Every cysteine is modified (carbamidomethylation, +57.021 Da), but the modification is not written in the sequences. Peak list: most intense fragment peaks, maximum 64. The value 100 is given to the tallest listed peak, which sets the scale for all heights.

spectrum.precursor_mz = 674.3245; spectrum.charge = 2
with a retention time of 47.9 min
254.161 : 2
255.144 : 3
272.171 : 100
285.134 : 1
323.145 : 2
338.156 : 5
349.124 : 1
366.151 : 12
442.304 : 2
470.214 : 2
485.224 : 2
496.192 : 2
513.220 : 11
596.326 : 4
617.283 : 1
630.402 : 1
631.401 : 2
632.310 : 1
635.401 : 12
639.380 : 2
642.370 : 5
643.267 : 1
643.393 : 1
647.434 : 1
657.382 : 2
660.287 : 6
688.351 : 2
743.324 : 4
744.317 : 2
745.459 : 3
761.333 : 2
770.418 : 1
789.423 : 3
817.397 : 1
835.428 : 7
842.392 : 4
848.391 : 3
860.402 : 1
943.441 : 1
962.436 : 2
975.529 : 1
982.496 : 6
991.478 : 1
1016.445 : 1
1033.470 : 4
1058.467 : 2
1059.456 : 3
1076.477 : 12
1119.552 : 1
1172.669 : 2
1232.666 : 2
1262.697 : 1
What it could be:
  (+43.01)-ANHFFTVTDPR	99%
Mods: carbamylation on the N-terminus
Formula: C60H86N18O18
Precursor error: -1.7 ppm
Intensity explained: 74%
Bond coverage: 7 of 10
Organism: Homo sapiens
Residues whose order the peaks leave open: A1-N2, T8-D9, P10-R11
Annotation:
254.161 : 2 = y2-H2O+
255.144 : 3 = y2-NH3+
272.171 : 100 = y2+
285.134 : 1 = int HF
323.145 : 2 = ?
338.156 : 5 = a3+
349.124 : 1 = b3-NH3+
366.151 : 12 = b3+
442.304 : 2 = ?
470.214 : 2 = ?
485.224 : 2 = a4+
496.192 : 2 = b4-NH3+
513.220 : 11 = b4+
596.326 : 4 = ?
617.283 : 1 = ?
630.402 : 1 = ?
631.401 : 2 = ?
632.310 : 1 = ?
635.401 : 12 = ?
639.380 : 2 = ?
642.370 : 5 = ?
643.267 : 1 = b5-NH3+
643.393 : 1 = ?
647.434 : 1 = ?
657.382 : 2 = ?
660.287 : 6 = b5+
688.351 : 2 = ?
743.324 : 4 = b6-H2O+
744.317 : 2 = ?
745.459 : 3 = ?
761.333 : 2 = b6+
770.418 : 1 = ?
789.423 : 3 = ?
817.397 : 1 = ?
835.428 : 7 = y7+
842.392 : 4 = b7-H2O+
848.391 : 3 = ?
860.402 : 1 = b7+
943.441 : 1 = b8-H2O+
962.436 : 2 = ?
975.529 : 1 = ?
982.496 : 6 = y8+
991.478 : 1 = ?
1016.445 : 1 = ?
1033.470 : 4 = ?
1058.467 : 2 = b9-H2O+
1059.456 : 3 = b9-NH3+
1076.477 : 12 = b9+
1119.552 : 1 = y9+
1172.669 : 2 = ?
1232.666 : 2 = ?
1262.697 : 1 = ?

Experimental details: Organism(s): Homo sapiens. The sample: strain: BT-474; material: cultured breast cancer cells; extract: full proteome, hydrophilic strong anion exchange fractionation; fraction: 6. Enzyme used for proteolysis: trypsin. Acquired with HCD fragmentation.